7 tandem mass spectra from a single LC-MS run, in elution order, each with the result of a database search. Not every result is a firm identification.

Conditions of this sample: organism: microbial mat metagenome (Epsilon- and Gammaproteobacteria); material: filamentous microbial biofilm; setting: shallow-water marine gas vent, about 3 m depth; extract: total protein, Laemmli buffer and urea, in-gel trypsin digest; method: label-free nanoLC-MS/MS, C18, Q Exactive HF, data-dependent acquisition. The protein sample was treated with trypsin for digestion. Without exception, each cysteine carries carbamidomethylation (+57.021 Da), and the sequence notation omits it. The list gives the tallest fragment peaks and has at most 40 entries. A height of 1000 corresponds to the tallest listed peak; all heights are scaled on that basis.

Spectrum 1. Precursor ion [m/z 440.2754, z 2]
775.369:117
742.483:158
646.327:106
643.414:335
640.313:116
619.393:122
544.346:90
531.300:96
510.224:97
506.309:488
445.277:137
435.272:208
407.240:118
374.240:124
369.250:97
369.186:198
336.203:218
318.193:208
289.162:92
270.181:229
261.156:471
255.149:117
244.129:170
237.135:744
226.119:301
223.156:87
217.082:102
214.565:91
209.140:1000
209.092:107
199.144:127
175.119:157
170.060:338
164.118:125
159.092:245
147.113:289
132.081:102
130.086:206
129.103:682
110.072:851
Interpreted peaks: y1 (147.113); y2 (261.156); y3 (374.240); y4 (445.277); y5 (544.346); y6 (643.414); y7 (742.483); b2 (237.135); b3 (336.203); b4 (435.272); b5 (506.309); b6 (619.393); y1-H2O (129.103); y1-NH3 (130.086); y2-NH3 (244.129); b3-H2O (318.193); a2 (209.140); VV internal (199.144); VVA internal (270.181); VVVA internal (369.250); immonium H (110.072)
Proposed sequence: HVVVAINK - 0.99
Molecular formula: C40H70N12O10
Mass error: +2.8 ppm
Intensity explained: 72%
Precursor neutral mass: 878.536 Da

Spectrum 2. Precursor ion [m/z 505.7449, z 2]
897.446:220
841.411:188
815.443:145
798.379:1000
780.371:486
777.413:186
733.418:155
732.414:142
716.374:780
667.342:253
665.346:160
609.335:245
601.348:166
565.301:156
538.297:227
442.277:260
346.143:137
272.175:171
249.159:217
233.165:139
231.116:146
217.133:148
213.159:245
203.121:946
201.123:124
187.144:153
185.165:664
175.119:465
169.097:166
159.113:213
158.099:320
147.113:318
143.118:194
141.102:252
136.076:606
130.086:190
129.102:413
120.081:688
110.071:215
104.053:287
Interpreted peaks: y1 (175.119); y5 (665.346); y6 (780.371); b2 (231.116); b3 (346.143); y5-CH4SO (601.348); y6-CH4SO (716.374); y7-CH4SO (815.443); a2 (203.121); immonium M (104.053)
Proposed sequence: MVDMVM(ox)IR - 0.65; else MVDM(ox)VMIR - 0.25
Precursor neutral mass: 1009.475 Da

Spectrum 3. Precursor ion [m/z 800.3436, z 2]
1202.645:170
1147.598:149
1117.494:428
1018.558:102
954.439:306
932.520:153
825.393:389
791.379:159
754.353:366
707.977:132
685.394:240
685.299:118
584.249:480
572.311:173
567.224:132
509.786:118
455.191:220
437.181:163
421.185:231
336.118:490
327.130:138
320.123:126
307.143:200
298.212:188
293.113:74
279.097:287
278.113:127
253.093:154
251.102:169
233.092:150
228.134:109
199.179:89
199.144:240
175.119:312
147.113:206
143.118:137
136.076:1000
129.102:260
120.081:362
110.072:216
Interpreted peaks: y1 (147.113); y2 (307.143); y3 (421.185); y4 (584.249); y6 (754.353); y7 (825.393); y8 (954.439); y9 (1117.494); b2 (279.097); b3 (336.118); y1-H2O (129.102); y4-NH3 (567.224); a2 (251.102); YN internal (278.113); YE internal (293.113); DGF internal (320.123); immonium F (120.081); immonium Y (136.076)
Proposed sequence: YDGFYEAGIYNCK - 0.99
Molecular formula: C73H98N16O23S
Mass error: +0.9 ppm
Intensity explained: 61%
Precursor neutral mass: 1598.673 Da

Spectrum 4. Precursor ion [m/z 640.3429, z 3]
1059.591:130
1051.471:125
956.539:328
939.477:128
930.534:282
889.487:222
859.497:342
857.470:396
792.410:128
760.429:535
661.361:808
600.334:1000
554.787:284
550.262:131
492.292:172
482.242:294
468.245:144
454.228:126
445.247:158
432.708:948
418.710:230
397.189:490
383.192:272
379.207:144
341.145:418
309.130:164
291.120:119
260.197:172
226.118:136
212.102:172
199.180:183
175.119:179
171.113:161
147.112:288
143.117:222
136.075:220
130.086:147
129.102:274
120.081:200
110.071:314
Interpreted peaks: y1 (147.112); y2 (260.197); y5 (600.334); y8 (857.470); y9 (956.539); b3 (309.130); b7(2+) (397.189); b8(2+) (432.708); b9(2+) (482.242); y1-H2O (129.102); y1-NH3 (130.086); b3-H2O (291.120); AV-CO internal (143.117); AV internal (171.113); PQ internal (226.118); PQD internal (341.145); IPQD internal (454.228); immonium H (110.071); immonium F (120.081)
Proposed sequence: GNHIFSHAVVGSIPQDLK - 0.90
Molecular formula: C86H135N25O25
Mass error: +0.4 ppm
Intensity explained: 55%
Precursor neutral mass: 1918.007 Da

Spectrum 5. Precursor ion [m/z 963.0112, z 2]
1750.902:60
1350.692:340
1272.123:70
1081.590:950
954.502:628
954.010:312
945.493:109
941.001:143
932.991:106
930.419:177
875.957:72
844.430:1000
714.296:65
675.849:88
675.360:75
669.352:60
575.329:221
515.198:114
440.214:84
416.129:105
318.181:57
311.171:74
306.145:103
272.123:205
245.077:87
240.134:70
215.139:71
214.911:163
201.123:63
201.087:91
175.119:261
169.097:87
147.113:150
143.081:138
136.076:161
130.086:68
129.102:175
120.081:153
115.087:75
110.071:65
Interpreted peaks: y1 (175.119); y5 (675.360); y9 (1081.590); y12 (1350.692); y12(2+) (675.849); b3 (306.145); b5 (575.329); b8 (844.430); b13(2+) (669.352); b16 (1750.902); b16(2+) (875.957); parent-H2O(2+) (954.010); parent-NH3(2+) (954.502); TL internal (215.139); DGV internal (272.123); immonium H (110.071); immonium F (120.081)
Proposed sequence: GFTLRPGDGVIHSWLNR - 0.90
Molecular formula: C87H133N27O23
Mass error: +0.6 ppm
Intensity explained: 66%
Precursor neutral mass: 1924.008 Da

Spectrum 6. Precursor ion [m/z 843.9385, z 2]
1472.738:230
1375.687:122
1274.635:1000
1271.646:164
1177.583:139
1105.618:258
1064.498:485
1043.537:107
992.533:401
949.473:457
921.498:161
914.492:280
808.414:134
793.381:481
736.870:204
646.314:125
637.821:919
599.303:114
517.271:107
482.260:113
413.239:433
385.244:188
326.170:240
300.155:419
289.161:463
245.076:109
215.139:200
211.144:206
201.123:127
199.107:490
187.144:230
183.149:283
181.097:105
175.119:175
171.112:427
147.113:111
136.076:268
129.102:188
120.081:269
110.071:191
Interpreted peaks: y1 (175.119); y6 (808.414); y7 (921.498); y8 (992.533); y9 (1105.618); b2 (245.076); immonium H (110.071); immonium F (120.081)
Proposed sequence: DEVTHLALFQNMIR - 0.90
Molecular formula: C74H119N21O22S
Mass error: +3.9 ppm
Intensity explained: 15%
Precursor neutral mass: 1685.862 Da

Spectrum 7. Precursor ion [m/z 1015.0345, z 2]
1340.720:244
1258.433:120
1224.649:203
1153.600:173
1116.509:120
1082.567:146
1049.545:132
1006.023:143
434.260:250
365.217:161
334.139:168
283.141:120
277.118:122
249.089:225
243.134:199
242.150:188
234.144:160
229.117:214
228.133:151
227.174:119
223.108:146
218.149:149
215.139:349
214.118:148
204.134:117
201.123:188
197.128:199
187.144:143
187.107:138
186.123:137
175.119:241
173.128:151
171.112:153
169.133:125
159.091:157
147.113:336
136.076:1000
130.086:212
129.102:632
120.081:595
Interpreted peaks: y1 (147.113); y2 (218.149); y3 (365.217); y9 (1049.545); y11 (1340.720); b2 (243.134); y1-H2O (129.102); y1-NH3 (130.086); y2-NH3 (201.123); a2 (215.139); parent-H2O(2+) (1006.023); GI internal (171.112); VE internal (229.117); FE internal (277.118); FEG internal (334.139); immonium F (120.081); immonium Y (136.076)
Proposed sequence: ELFEGIYKVEEVVEFAK - 0.90
Molecular formula: C96H145N19O29
Mass error: +4.4 ppm
Intensity explained: 58%
Precursor neutral mass: 2028.054 Da